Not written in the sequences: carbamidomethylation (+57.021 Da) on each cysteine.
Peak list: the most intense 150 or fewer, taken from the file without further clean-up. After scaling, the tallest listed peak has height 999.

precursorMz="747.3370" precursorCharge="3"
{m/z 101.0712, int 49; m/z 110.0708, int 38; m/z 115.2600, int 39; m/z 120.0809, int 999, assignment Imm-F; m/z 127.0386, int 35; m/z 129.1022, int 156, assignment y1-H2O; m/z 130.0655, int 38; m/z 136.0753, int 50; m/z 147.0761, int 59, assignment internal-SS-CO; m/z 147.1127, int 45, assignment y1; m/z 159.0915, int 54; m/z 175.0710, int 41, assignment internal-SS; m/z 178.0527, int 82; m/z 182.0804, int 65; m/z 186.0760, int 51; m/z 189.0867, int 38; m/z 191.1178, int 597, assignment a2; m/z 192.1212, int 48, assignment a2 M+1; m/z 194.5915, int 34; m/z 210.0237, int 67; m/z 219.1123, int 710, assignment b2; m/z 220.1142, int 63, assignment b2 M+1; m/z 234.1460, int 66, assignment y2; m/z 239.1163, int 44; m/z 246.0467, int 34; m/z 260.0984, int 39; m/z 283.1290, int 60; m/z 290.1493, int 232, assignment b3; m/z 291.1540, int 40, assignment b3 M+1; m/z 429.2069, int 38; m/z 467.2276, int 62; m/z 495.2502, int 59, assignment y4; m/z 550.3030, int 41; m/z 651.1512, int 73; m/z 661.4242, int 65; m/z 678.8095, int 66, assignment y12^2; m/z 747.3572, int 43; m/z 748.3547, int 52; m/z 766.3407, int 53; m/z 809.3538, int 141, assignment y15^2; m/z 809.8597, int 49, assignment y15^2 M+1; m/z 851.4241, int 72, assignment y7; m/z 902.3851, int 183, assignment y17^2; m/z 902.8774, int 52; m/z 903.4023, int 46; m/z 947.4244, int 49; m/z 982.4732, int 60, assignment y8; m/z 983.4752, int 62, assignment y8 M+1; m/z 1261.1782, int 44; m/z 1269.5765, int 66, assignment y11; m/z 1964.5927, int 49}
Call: FAAFGESSSSGTEMNNKNFSK
Estimated confidence: near certain, 99%
Alternatives: none in contention
Chemical formula: C95H142N26O35S; Explained intensity: 72%; Source protein: Tubulin polymerization-promoting protein family member 2 (TPPP2, P59282); Residues: 12-32; Taxon: Homo sapiens; Observed mass: 2238.989 Da; Order taken from the database: F1-A2, G5-E6, G11-E13, N15-K17, N18-F19

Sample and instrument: Organism of origin: Homo sapiens. Proteolytic enzyme: trypsin. MS2 fragmentation method: HCD.